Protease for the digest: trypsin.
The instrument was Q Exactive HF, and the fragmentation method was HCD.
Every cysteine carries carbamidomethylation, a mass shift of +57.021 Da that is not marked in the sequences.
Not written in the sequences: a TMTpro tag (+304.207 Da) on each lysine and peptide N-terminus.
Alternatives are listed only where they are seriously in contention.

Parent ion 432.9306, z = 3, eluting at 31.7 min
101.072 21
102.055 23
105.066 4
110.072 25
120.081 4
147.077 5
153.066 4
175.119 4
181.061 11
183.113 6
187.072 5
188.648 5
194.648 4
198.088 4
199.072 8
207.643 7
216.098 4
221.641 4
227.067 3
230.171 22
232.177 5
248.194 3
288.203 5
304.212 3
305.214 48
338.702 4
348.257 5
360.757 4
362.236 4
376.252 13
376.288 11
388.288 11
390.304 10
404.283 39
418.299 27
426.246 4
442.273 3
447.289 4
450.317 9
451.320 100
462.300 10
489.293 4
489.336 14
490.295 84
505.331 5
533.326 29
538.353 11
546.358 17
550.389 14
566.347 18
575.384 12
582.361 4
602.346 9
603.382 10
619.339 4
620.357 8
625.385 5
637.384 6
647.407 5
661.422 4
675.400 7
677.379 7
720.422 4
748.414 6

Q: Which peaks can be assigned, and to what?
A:
451.320: y1
566.347: y2
376.252: b1
490.295: b3
603.382: b4
677.379: y3-NH3
338.702: y3-H2O++
348.257: a1
462.300: a3
575.384: a4
101.072: immonium Q
305.214: cleaved tag

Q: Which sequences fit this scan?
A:
1. AGGLQDK, probability 95%